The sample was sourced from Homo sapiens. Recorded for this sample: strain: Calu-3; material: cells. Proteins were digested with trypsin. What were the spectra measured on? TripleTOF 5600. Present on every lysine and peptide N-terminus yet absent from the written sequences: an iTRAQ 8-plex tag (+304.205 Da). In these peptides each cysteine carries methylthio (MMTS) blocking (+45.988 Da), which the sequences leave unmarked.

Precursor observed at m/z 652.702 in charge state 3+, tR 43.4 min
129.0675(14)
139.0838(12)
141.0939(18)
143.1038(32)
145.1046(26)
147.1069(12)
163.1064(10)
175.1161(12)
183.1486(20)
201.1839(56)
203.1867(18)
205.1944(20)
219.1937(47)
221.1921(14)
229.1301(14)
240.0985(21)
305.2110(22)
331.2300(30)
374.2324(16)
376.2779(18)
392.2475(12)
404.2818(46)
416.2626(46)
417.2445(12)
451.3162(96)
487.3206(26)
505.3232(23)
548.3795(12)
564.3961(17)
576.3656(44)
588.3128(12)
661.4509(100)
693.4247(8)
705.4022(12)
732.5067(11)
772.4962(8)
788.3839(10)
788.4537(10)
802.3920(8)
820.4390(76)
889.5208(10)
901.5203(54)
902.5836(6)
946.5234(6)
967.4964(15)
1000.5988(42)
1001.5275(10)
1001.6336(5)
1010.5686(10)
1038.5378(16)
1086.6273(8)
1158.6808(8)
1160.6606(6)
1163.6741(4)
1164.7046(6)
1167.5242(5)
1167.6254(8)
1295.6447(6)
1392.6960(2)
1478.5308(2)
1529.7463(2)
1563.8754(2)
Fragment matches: y3 at 661.4509; y1 at 451.3162; b5 at 820.4390; y5-NH3 at 901.5203; b3 at 576.3656; y3++ at 331.2300; b2-H2O at 487.3206; b2 at 505.3232; whole tag at 305.2110; y2 at 564.3961; b7 at 1038.5378; b6 at 967.4964; b1 at 392.2475; a3 at 548.3795; b4 at 705.4022; y4-NH3 at 772.4962; b9 at 1295.6447; b10 at 1392.6960
Possible sequences:
1. SLAEDFAEQPIK | 99%
PTMs: only the fixed ones
Calculated monoisotopic mass: 1955.0825 Da
Explained intensity: 46%
Backbone bonds with an ion: 10 of 11
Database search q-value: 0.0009
Source protein: Hypoxia up-regulated protein 1 (HYOU1, Q9Y4L1)
Position in protein: 159-170
Species: Homo sapiens
Residues whose order the peaks leave open: E8-Q9